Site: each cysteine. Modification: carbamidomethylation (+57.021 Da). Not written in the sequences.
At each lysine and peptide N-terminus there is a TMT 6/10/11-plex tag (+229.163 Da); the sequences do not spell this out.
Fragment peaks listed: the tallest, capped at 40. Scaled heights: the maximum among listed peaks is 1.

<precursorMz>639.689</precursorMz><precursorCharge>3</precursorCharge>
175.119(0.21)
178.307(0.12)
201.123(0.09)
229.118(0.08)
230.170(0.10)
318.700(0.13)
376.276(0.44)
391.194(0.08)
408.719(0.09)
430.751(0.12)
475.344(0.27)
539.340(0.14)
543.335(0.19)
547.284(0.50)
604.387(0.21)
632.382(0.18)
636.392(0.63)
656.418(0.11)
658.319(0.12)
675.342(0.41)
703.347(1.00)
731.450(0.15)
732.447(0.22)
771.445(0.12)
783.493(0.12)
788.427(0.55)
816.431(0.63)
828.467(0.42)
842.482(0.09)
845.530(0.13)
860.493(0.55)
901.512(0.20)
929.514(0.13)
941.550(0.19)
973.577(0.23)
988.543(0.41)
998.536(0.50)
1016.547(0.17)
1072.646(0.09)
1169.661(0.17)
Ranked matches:
1. SPSSDLLSILQGVTDR (prob. 99%)
PTMs: only the fixed ones
Monoisotopic mass: 1916.0418 Da
Bond coverage: 9 of 15
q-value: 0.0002
Precursor neutral mass: 1916.045 Da
Ion assignments: 175.119: y1; 201.123: int(LS); 229.118: int(DL); 230.170: whole tag; 391.194: y3; 547.284: y5; 658.319: y6-NH3; 675.342: y6; 703.347: b5; 788.427: y7; 816.431: b6; 901.512: y8; 929.514: b7; 988.543: y9; 998.536: b8-H2O; 1016.547: b8
Another precursor seems to contribute: EAIIDGLLDLPYK/3 at m/z 640.05, with 376.276: y1; 539.340: y2; 543.335: b3; 636.392: y3; 656.418: b4; 771.445: b5; 828.467: b6; 941.550: b7; 1169.661: b9

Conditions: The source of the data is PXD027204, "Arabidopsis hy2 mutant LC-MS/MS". Sample origin: Arabidopsis thaliana. Conditions of this sample: strain: Col-4; material: seedlings; genotype: wild type; medium: half-strength Murashige and Skoog, 1% sucrose, agar; fraction: 5. Proteolysis was carried out with trypsin. The fragmentation method was HCD, and the measurements were made on Orbitrap Fusion Lumos.